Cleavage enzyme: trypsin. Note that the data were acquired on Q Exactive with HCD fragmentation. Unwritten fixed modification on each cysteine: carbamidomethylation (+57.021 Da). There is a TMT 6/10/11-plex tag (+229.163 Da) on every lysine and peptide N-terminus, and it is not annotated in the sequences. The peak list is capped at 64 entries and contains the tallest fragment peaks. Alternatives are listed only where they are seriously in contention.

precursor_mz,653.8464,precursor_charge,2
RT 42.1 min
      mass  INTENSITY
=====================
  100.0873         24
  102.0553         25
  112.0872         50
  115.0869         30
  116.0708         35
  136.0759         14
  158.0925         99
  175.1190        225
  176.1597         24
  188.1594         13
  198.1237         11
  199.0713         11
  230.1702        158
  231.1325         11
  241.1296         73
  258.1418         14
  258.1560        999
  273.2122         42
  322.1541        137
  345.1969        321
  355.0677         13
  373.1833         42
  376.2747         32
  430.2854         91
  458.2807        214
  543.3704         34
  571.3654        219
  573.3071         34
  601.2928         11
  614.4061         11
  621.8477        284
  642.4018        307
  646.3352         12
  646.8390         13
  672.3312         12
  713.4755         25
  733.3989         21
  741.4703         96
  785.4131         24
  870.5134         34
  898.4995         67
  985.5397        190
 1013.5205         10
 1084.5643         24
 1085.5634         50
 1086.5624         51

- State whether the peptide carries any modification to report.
  Yes, the peptide bears oxidation on M8.

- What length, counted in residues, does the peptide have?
  9 residues.

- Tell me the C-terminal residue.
  R, arginine.

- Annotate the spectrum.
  [(175.1190, "y1+"), (322.1541, "y2+"), (345.1969, "b1+"), (458.2807, "b2+"), (571.3654, "b3+"), (642.4018, "b4+"), (741.4703, "b5+"), (870.5134, "b6+"), (985.5397, "b7+"), (158.0925, "y1-NH3+"), (258.1560, "y2-CH4SO+"), (373.1833, "y3-CH4SO+"), (601.2928, "y5-CH4SO+"), (672.3312, "y6-CH4SO+"), (785.4131, "y7-CH4SO+"), (898.4995, "y8-CH4SO+"), (430.2854, "a2+"), (543.3704, "a3+"), (614.4061, "a4+"), (713.4755, "a5+"), (621.8477, "precursor-CH4SO++"), (102.0553, "imm(E)"), (112.0872, "imm(R-NH3)"), (230.1702, "intact tag")]

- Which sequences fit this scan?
  DILAVEDM[Oxidation]R
Est. probability: 0.99